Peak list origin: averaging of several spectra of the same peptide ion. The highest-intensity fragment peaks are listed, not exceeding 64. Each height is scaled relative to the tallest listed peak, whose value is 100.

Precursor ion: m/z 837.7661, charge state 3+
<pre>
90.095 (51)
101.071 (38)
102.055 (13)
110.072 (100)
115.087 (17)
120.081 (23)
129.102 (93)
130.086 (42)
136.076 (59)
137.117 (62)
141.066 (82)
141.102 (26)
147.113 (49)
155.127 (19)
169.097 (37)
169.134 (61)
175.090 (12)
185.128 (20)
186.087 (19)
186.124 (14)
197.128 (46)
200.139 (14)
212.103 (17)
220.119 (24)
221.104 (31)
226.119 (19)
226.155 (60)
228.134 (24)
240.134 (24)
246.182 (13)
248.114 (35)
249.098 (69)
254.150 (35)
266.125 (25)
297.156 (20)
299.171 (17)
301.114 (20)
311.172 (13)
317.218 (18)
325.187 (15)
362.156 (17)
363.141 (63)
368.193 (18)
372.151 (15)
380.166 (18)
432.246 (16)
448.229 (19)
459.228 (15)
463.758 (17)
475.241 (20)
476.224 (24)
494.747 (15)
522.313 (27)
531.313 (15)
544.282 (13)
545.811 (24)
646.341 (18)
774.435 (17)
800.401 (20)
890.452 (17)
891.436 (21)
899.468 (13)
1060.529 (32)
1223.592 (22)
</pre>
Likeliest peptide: QHNLKTDAPVALYGNDKDVDAVK, 0.99
Modifications: none
Chemical formula: C109H175N31O37
Explained intensity: 59%
Bonds covered: 11 of 22
Protein: Thiosulfate sulfurtransferase YnjE (ynjE, P78067)
Protein's organism: Escherichia coli
Residues the ladder does not order: Q1-H2, L4-L12, G14-D16
Fragment ions:
147.11 → y1
246.18 → y2
317.22 → y3
432.25 → y4
531.31 → y5
646.34 → y6
774.44 → y7
1060.53 → y10
1223.59 → y11
266.13 → b2
380.17 → b3
129.10 → y1-H2O
130.09 → y1-NH3
248.11 → b2-H2O
249.10 → b2-NH3
362.16 → b3-H2O
363.14 → b3-NH3
475.24 → b4-H2O
476.22 → b4-NH3
890.45 → b8-H2O
891.44 → b8-NH3
494.75 → b9-NH3 2+
544.28 → b10-NH3 2+
101.07 → a1
141.10 → internal AP-CO
169.10 → internal AP
169.13 → internal PV-CO
185.13 → internal AL
197.13 → internal PV
200.14 → internal NL-CO
228.13 → internal NL
110.07 → H immonium
136.08 → Y immonium

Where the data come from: In terms of species, the sample is from Escherichia coli. Spectra were acquired by HCD fragmentation.